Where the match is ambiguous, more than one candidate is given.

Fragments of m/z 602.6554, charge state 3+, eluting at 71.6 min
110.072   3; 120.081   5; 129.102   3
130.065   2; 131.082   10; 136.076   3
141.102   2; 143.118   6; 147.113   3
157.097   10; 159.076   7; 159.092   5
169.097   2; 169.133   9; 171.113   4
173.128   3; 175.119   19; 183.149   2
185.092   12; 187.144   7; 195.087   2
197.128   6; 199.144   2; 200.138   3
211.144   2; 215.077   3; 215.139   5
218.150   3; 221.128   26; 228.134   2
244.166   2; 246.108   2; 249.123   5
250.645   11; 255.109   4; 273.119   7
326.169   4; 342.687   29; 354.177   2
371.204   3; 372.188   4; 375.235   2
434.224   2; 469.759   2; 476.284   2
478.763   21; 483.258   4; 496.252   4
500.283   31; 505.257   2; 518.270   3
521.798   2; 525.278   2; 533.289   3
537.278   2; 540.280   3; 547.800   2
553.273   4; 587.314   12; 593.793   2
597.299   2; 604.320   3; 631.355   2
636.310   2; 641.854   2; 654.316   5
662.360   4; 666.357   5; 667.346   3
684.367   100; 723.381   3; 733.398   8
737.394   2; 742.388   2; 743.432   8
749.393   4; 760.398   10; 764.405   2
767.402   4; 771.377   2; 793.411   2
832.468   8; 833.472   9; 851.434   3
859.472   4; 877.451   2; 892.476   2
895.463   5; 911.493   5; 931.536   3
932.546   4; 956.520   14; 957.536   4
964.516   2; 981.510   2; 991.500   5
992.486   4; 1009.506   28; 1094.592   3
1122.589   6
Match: SASLGHTLQGGIPSPLDR, 99%
Mods: none; Precursor mass error: +0.7 ppm; Matched intensity: 62%; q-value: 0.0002; Protein: ATP-dependent 6-phosphofructokinase (A0A0F7SET5); Species: Phaffia rhodozyma; Observed mass: 1804.944 Da
Identified fragments: 110.072 -> immonium H; 131.082 -> a2; 143.118 -> internal LG-CO; 157.097 -> internal PS-CO; 159.076 -> b2; 171.113 -> internal LG; 175.119 -> y1; 183.149 -> internal IP-CO; 185.092 -> internal PS; 187.144 -> internal TL-CO; 195.087 -> internal GH; 197.128 -> internal TL-H2O; 211.144 -> internal IP; 215.139 -> internal TL; 228.134 -> internal GGI; 246.108 -> b3; 250.645 -> y4++; 273.119 -> y2-NH3; 326.169 -> internal PLD; 342.687 -> y6++; 483.258 -> y4-NH3; 496.252 -> b11-H2O++; 500.283 -> y4; 505.257 -> b11++; 525.278 -> a6; 553.273 -> b6; 587.314 -> y5; 636.310 -> b7-H2O; 654.316 -> b7; 666.357 -> y6-H2O; 667.346 -> y6-NH3; 684.367 -> y6; 749.393 -> b8-H2O; 767.402 -> b8; 877.451 -> b9-H2O; 895.463 -> b9; 911.493 -> y9; 981.510 -> a11; 991.500 -> b11-H2O; 992.486 -> b11-NH3; 1009.506 -> b11; 1094.592 -> a12; 1122.589 -> b12

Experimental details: Taxon: Phaffia rhodozyma. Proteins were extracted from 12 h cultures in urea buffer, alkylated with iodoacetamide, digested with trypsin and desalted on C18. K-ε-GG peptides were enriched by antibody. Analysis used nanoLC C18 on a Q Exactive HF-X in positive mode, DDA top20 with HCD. The sample: strain: CBS 6938; material: cells; time: 12 h culture; extract: K-ε-GG ubiquitin remnant peptide enrichment. Enzyme used for proteolysis: trypsin. Which instrument and fragmentation? Q Exactive HF-X and HCD.